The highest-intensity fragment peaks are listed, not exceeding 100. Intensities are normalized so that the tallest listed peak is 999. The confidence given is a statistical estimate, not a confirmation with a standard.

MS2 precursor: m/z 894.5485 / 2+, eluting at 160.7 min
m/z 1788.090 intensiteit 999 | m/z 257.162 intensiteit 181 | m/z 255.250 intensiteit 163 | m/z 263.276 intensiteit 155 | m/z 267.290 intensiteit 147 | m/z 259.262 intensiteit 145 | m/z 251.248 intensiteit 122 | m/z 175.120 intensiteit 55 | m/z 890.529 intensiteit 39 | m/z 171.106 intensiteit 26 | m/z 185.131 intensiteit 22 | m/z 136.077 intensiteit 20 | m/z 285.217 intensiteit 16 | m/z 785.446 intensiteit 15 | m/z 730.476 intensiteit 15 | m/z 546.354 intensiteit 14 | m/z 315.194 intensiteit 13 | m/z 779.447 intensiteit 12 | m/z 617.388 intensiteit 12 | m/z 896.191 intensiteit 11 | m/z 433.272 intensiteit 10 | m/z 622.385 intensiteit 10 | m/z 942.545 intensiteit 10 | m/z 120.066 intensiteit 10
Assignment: (+304.21)-QIALAVLSTELAVR
Match confidence: 0.90
PTMs: a TMTpro tag on the N-terminus; Formula: C74[13C]7H143N19[15N]2O23; Monoisotopic mass: 1787.0841 Da; Intensity explained: 58%; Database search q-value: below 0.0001; Neutral mass: 1787.082 Da
Explained peaks: 175.120 (y1) | 257.162 (y2-NH3) | 433.272 (b1) | 546.354 (b2) | 617.388 (b3) | 730.476 (b4) | 1788.090 (precursor)

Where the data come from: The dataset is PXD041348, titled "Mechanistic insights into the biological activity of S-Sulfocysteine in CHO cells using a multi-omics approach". The sample was sourced from Cricetulus griseus. The sample: run type: fraction series; strain: CHO-K1 GS; material: cells; extract: tryptic peptides, high pH reversed-phase fraction; fraction: fraction 4. Proteins were cut into peptides with trypsin. The instrument used was timsTOF Pro.